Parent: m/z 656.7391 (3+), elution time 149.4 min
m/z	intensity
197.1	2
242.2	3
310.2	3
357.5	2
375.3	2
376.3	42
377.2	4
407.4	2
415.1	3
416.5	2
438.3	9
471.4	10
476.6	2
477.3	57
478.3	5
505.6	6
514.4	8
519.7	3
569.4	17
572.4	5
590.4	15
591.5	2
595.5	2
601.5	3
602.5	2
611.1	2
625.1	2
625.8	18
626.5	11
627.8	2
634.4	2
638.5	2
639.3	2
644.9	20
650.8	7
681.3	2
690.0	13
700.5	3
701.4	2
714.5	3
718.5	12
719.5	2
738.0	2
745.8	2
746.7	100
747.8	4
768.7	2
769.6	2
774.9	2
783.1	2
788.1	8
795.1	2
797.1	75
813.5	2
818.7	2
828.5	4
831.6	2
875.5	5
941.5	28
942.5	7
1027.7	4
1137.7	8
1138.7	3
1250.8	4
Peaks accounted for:
| m/z | ion |
|---|---|
| 376.3 | y1 +K[+229.1629] |
| 477.3 | y2 +T |
| 590.4 | y3 +L |
| 718.5 | y4 +Q |
| 831.6 | y5 +L |
| 416.5 | y5 2+ |
| 1027.7 | y7 +PV |
| 514.4 | y7 2+ |
| 601.5 | b3 +[+229.1629]-GQW |
| 714.5 | b4 +I |
| 828.5 | b5 +N |
| 941.5 | b6 +L |
| 471.4 | b6 2+ |
| 1137.7 | b8 +PV |
| 569.4 | b8 2+ |
| 1250.8 | b9 +L |
| 625.8 | b9 2+ |
| 690.0 | b10 2+ +Q |
| 746.7 | b11 2+ +L |
| 797.1 | b12 2+ +T |
| 572.4 | y3-H2O |
| 700.5 | y4-H2O |
| 788.1 | b12-H2O 2+ |
| 377.2 | y1 M+1 |
| 478.3 | y2 M+1 |
| 591.5 | y3 M+1 |
| 701.4 | y4-H2O M+1 |
| 719.5 | y4 M+1 |
| 942.5 | b6 M+1 |
| 1138.7 | b8 M+1 |
Suggested sequence: [+229.1629]-GQWINLPVLQLTK[+229.1629]
Conf.: almost certain
PTMs: a TMT 6/10/11-plex tag on the N-terminus and a TMT 6/10/11-plex tag on K13
Formula: C87[13C]8H156N20[15N]2O22
Calculated monoisotopic mass: 1967.1974 Da
Bond coverage: 9 of 12
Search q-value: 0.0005
Protein: Aladin (AAAS, Q9NRG9)
Residues: 40-52
Taxon: Homo sapiens
Order not fixed by the main ion series: G1-W3, P7-V8

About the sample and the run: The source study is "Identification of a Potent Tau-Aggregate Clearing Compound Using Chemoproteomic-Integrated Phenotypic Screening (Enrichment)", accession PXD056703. The sample was obtained from Homo sapiens. Sample details: strain: SH-SY5Y; material: cell lysate; extract: streptavidin enrichment of probe-labelled proteins. The digest was prepared with trypsin. Note that the data were acquired on Orbitrap Fusion Lumos with CID fragmentation. Low-resolution MS/MS; allow 0.5 m/z on fragment masses.